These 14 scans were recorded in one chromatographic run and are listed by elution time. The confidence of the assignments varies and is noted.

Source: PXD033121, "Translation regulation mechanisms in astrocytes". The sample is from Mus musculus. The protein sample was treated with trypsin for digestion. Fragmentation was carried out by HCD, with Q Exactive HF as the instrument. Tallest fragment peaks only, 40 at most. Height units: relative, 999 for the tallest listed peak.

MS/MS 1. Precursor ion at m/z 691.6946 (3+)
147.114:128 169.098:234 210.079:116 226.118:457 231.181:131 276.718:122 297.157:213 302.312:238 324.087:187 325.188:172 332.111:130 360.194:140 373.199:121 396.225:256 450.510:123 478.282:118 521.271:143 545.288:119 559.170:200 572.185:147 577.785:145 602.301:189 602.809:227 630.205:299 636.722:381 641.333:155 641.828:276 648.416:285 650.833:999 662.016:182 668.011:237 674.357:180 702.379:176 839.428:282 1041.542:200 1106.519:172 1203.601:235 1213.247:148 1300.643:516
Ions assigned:
147.114 → y1 +K
1203.601 → y10
602.301 → y10^2
1300.643 → y11 +P
650.833 → y11^2
839.428 → y14^2 +YTI
169.098 → b2 +AP
297.157 → b3 +Q
396.225 → b4 +V
641.828 → y11-H2O^2
325.188 → internal PQV
702.379 → internal PQVYTI
Proposed sequence: APQVYTIPP(+15.99)PKEQM(+15.99)AKDK
How sure: long shot, 20%
Other contenders: APQVYTIPPP(+15.99)KEQM(+15.99)AKDK, long shot, 20%
The peaks do not settle the modification site.

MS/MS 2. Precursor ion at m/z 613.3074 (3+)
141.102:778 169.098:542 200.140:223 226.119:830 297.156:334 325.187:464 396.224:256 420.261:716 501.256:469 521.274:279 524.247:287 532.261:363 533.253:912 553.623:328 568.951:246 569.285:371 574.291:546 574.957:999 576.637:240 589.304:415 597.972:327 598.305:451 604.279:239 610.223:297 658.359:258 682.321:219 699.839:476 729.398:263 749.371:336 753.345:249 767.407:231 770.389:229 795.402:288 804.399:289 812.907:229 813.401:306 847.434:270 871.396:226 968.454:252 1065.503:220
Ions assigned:
871.396 → y7
968.454 → y8 +P
1065.503 → y9 +P
533.253 → y9^2
169.098 → b2 +AP
297.156 → b3 +Q
396.224 → b4 +V
200.140 → y2-H2O
501.256 → y9-CH4SO^2
524.247 → y9-H2O^2
141.102 → a2
325.187 → internal PQV
420.261 → internal PPPK
589.304 → internal PQVYT
Proposed sequence: APQVYTIPPPKEQM(+15.99)AK plus an aluminium ion in place of three protons (+23.958 Da), site not determined
How sure: toss-up, 40%

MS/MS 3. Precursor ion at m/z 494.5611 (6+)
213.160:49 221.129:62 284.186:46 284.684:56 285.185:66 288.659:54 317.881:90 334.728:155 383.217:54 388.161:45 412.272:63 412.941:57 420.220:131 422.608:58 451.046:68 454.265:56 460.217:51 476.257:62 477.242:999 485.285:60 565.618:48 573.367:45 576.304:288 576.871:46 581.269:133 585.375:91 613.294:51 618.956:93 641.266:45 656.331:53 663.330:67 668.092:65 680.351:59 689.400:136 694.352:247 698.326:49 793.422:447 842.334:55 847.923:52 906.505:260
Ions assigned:
698.326 → y11^2
847.923 → y14^2 +SVL
565.618 → y14^3
618.956 → y15^3 +C(+57.02)
388.161 → b3 +SNW
842.334 → b8-H2O
Proposed sequence: SNWEAGNTFTC(+57.02)SVLHEGLHNHHTE(+57.02)K
How sure: long shot, 5%
Other contenders: SNWEAGNTFTC(+57.02)SVLHEGLHNH(+57.02)HTEK, long shot, 5%; SNWEAGNTFTC(+57.02)SVLHEGLHNHH(+57.02)TEK, long shot, 5%; SNWEAGNTFTC(+57.02)SVLHE(+57.02)GLHNHHTEK, long shot, 5%
The peaks do not settle the modification site.

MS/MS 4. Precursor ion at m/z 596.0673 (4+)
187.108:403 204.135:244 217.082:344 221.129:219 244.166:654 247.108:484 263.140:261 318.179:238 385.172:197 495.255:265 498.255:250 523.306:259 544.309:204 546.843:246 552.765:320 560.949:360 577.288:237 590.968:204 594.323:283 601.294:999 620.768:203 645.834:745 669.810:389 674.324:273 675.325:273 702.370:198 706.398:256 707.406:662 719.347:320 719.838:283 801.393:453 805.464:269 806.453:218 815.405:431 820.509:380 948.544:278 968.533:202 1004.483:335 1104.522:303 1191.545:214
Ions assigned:
1104.522 → y9
552.765 → y9^2
601.294 → y10^2 +P
706.398 → b7
805.464 → b8 +V
968.533 → b9 +Y
Proposed sequence: GPVRAPQVYVLPPPAEEM(+15.99)TK(+58.01)K
How sure: long shot, 30%

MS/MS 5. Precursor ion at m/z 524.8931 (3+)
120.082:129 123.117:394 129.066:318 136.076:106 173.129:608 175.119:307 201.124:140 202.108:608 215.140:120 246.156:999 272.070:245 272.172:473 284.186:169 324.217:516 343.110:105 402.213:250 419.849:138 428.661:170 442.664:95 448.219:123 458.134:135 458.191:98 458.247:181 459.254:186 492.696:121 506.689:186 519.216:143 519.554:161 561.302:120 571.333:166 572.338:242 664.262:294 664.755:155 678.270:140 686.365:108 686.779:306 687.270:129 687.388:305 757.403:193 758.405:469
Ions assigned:
175.119 → y1 +R
246.156 → y2 +A
448.219 → y4 +SD
561.302 → y5 +L
419.849 → y10^3
686.779 → y11^2 +D
458.191 → y11^3
201.124 → b2 +SL
678.270 → y11-NH3^2
173.129 → a2
519.216 → precursor-NH3^3
519.554 → precursor-NH3^3 M+1
Proposed sequence: SLDIQC(+57.02)EQLSDAR with a calcium ion in place of two protons (+37.947 Da); the site is not settled
How sure: toss-up, 40%

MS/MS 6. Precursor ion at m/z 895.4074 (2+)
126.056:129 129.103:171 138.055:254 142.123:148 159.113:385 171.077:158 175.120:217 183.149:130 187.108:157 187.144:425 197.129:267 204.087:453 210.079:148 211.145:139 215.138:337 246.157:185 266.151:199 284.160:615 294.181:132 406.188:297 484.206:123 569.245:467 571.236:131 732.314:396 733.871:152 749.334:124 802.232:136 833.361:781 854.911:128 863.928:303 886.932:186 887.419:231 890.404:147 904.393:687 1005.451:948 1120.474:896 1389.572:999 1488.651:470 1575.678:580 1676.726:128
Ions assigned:
175.120 → y1 +R
246.157 → y2 +A
406.188 → y3 +C(+57.02)
569.245 → y4 +Y
732.314 → y5 +Y
833.361 → y6 +T
904.393 → y7 +A
1005.451 → y8 +T
1120.474 → y9 +D
1389.572 → y12 +D(-18.01)TA
1488.651 → y13 +V
1575.678 → y14 +S
1676.726 → y15 +T
215.138 → b2 +IT
197.129 → b2-H2O
284.160 → b3-H2O
187.144 → a2
159.113 → internal SV-CO
187.108 → internal SV
Proposed sequence: ITSVD(-18.01)TADTATYYC(+57.02)AR
How sure: toss-up, 55%
Other contenders: ITSVDT(-18.01)ADTATYYC(+57.02)AR, long shot, 30%
The peaks do not settle the modification site.
Protein: Immunoglobulin heavy variable V8-12 (Ighv8-12, A0A0G2JDE1)
Residues: 103-118

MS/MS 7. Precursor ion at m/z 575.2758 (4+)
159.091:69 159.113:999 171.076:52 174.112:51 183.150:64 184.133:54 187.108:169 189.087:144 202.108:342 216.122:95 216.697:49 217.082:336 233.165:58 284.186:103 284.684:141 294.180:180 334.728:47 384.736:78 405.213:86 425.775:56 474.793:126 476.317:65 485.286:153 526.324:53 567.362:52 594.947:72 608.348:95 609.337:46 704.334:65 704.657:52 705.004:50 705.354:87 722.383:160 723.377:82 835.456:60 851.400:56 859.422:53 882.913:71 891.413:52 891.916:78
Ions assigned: nothing assigned
Proposed sequence: unknown

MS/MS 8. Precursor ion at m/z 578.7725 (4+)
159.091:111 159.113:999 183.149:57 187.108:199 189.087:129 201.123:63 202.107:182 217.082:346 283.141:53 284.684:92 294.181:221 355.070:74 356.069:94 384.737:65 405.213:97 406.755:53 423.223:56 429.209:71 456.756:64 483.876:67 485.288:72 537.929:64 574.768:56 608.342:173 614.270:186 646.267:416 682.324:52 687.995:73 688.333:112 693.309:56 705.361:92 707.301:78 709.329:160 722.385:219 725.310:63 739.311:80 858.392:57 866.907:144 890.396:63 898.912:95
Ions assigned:
294.181 → y2 +FK
423.223 → y3 +E
608.342 → y5 +GK
722.385 → y6 +N
898.912 → y14^2
709.329 → y17^3 +SEL
187.108 → b2 +SV
646.267 → b11^2
739.311 → b12^2 +W
405.213 → y3-H2O
705.361 → y6-NH3
866.907 → y14-CH4SO^2
890.396 → y14-NH3^2
159.113 → a2
189.087 → internal SE-CO
217.082 → internal SE
429.209 → internal NGKE
159.091 → imm. W
Proposed sequence: SVSELPIM(+15.99)HQDWLNGKEFK and a calcium ion in place of two protons (+37.947 Da), position not fixed by the fragments
How sure: long shot, 35%

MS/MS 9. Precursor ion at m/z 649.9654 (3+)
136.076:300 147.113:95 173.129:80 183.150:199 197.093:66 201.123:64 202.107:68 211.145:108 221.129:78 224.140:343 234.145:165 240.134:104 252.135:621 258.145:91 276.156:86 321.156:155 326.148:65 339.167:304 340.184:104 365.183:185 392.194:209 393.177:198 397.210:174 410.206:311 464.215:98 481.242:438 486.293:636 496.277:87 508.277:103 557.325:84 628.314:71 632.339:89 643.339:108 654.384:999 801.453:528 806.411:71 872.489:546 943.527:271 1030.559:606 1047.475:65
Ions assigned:
147.113 → y1 +K
234.145 → y2 +S
397.210 → y3 +Y
496.277 → y4 +V
643.339 → y5 +F
806.411 → y6 +Y
1047.475 → y9 +D(-18.01)GS
326.148 → b3-H2O
136.076 → imm. Y
Proposed sequence: NTQPIMDTD(-18.01)GSYFVYSK
How sure: long shot, 20%
Other contenders: NTQPIMDTDGS(-18.01)YFVYSK, long shot, 10%; NTQPIMD(-18.01)TDGSYFVYSK, long shot, 5%
The peaks do not settle the modification site.

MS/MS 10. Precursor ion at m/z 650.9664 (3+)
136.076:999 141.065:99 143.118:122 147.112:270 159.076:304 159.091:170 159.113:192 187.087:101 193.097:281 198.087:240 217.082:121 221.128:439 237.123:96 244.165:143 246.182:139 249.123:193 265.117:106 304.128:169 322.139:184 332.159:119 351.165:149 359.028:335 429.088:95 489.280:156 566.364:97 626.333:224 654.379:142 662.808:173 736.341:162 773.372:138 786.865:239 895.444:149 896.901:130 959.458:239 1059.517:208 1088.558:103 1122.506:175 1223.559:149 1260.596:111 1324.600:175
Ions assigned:
147.112 → y1 +K
246.182 → y2 +V
626.333 → y4 +H(+57.02)W
773.372 → y5 +M(+15.99)
959.458 → y6 +W
1122.506 → y7 +Y
1223.559 → y8 +T
1324.600 → y9 +T
662.808 → y9^2
736.341 → y10^2 +F
786.865 → y11^2 +T
896.901 → y13^2 +GY
159.076 → b2 +AS
141.065 → b2-H2O
198.087 → b3-H2O
221.128 → internal TF-CO
237.123 → internal YT-CO
249.123 → internal TF
265.117 → internal YT
304.128 → internal GYT-H2O
322.139 → internal GYT
136.076 → imm. Y
159.091 → imm. W
Proposed sequence: ASGYTFTTYWM(+15.99)H(+57.02)WVK
How sure: toss-up, 50%

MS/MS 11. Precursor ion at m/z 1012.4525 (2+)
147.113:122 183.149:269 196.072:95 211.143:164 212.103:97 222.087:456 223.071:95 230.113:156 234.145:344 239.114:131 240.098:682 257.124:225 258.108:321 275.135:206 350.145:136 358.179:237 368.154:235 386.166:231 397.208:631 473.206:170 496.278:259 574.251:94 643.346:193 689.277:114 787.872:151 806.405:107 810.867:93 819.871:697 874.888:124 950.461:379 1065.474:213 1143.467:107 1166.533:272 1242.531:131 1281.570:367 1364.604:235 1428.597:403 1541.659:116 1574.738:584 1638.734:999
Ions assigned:
147.113 → y1 +K
234.145 → y2 +S
397.208 → y3 +Y
496.278 → y4 +V
643.346 → y5 +F
806.405 → y6 +Y
950.461 → y8 +GS
1166.533 → y10 +TD
1281.570 → y11 +D
1428.597 → y12 +M(+15.99)
1638.734 → y14 +PI
819.871 → y14^2
258.108 → b2 +(+42.01)-NT
386.166 → b3 +Q
1364.604 → y12-CH4SO
1574.738 → y14-CH4SO
787.872 → y14-CH4SO^2
810.867 → y14-H2O^2
874.888 → y15-H2O^2
240.098 → b2-H2O
368.154 → b3-H2O
230.113 → a2
183.149 → internal PI-CO
211.143 → internal PI
358.179 → internal PIM(+15.99)
473.206 → internal PIM(+15.99)D
574.251 → internal PIM(+15.99)DT
689.277 → internal PIM(+15.99)DTD
Proposed sequence: (+42.01)-NTQPIM(+15.99)DTDGSYFVYSK
How sure: likely, 80%

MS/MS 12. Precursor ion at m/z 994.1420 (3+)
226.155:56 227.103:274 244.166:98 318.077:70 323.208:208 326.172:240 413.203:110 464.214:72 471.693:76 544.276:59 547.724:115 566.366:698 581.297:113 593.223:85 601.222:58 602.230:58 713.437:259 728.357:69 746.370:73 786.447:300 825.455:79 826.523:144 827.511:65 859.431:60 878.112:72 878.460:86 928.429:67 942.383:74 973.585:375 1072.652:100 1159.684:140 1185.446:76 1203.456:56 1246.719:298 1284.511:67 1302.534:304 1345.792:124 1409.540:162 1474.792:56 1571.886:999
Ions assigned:
244.166 → y2 +PK
566.366 → y5 +PPK
713.437 → y6 +F
826.523 → y7 +I
973.585 → y8 +F
1072.652 → y9 +V
1159.684 → y10 +S
1246.719 → y11 +S
1345.792 → y12 +V
1571.886 → y14 +PE
786.447 → y14^2
1409.540 → b11
226.155 → y2-H2O
227.103 → internal PE
323.208 → internal PPK
326.172 → internal VPE
413.203 → internal PEVS
Proposed sequence: DC(+57.02)GC(+57.02)K(+58.01)PC(+57.02)IC(+57.02)TVPEVSSVFIFPPKPK
How sure: long shot, 35%

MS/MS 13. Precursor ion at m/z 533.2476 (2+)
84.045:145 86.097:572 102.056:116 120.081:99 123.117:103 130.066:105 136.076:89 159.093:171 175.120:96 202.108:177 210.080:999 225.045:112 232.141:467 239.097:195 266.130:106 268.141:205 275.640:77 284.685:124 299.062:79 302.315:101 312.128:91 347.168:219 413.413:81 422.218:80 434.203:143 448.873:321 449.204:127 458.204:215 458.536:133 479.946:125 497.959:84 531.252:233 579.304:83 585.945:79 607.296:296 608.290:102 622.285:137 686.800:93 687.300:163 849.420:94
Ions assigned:
175.120 → y1 +R
232.141 → y2 +G
347.168 → y3 +D
434.203 → y4 +S
622.285 → y6 +ST
531.252 → b5
266.130 → b5^2
Proposed sequence: ARTDSTSDGR
How sure: near certain, 99%
Elemental formula: C39H68N16O19
Precursor error: -3.8 ppm
Cleavages seen: 6 of 9
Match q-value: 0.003
Protein: Cytoplasmic dynein 1 heavy chain 1 (Dync1h1, Q9JHU4)
Residues: 4362-4371

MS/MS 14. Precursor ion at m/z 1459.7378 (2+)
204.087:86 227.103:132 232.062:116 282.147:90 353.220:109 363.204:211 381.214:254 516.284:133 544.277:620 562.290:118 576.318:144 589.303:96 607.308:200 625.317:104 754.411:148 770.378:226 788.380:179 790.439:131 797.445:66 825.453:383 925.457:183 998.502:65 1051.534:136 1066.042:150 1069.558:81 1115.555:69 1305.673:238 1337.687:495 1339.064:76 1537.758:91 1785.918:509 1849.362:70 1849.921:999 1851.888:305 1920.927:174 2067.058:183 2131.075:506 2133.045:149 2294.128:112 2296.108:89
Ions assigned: nothing assigned
Proposed sequence: no reliable match